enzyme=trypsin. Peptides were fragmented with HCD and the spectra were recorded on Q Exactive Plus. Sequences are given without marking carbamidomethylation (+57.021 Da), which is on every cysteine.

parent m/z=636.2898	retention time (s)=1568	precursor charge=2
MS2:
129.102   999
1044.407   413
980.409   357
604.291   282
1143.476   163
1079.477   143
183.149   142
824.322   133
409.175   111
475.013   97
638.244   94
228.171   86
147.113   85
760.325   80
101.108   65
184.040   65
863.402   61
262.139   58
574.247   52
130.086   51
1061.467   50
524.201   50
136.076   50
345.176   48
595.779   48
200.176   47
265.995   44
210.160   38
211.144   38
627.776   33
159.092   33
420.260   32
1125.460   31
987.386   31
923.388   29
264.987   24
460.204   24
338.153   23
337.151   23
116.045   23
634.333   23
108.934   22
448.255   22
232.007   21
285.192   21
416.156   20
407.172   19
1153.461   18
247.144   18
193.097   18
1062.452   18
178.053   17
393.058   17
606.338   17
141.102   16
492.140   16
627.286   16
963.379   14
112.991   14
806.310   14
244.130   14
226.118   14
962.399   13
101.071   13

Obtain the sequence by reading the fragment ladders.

Precursor m/z 636.2898, charge 2+, neutral mass 1270.565 Da.

y series, read from the C-terminus, beginning at water plus a proton (19.018):
y1 147.113: +128.095 = K
y2 262.139: +115.026 = D
y3 409.175: +147.036 = M(+15.99)
y4 524.201: +115.026 = D
y5 638.244: +114.043 = N
y6 824.322: +186.078 = W
y7 987.386: +163.064 = Y
y8 1044.407: +57.021 = G
y9 1143.476: +99.069 = V
Step from the last y ion to MH+: 128.10 = K

Reading from the N-terminal end, the b series starts at a proton (1.007):
b2 228.171: +227.164 = maybe K + V; order not shown
b3 285.192: +57.021 = G
b4 448.255: +163.063 = Y
b5 634.333: +186.078 = W
b7 863.402: +229.069 = maybe D + N; order not shown
b9 1125.460: +262.058 = maybe D + M(+15.99); order not shown
Subtracting water and the last b ion from MH+: 128.10 = K

The peptide that matches is KVGYWNDM[+15.9949]DK, with a calculated mass of 1270.565 Da.

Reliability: 0.99
Ion assignments: a1 = 101.108, y1-18 = 129.102, y1-17 = 130.086, imm. Y = 136.076, y1 = 147.113, imm. W = 159.092, a2 = 200.176, b2-18 = 210.160, b2-17 = 211.144, b2 = 228.171, y2-18 = 244.130, y2 = 262.139, b3 = 285.192, y3-64 = 345.176, internal GYW = 407.172, y3 = 409.175, internal WND = 416.156, a4 = 420.260, b4 = 448.255, y4-64 = 460.204, internal NDM[+15.9949]D = 492.140, y4 = 524.201, y5-64 = 574.247, parent-64^2 = 604.291, a5 = 606.338, parent-18^2 = 627.286, parent-17^2 = 627.776, b5 = 634.333, y5 = 638.244, y6-64 = 760.325, y6-18 = 806.310, y6 = 824.322, b7 = 863.402, y7-64 = 923.388, y8-64 = 980.409, y7 = 987.386, y8 = 1044.407, b9-64 = 1061.467, y9-64 = 1079.477, b9 = 1125.460, y9 = 1143.476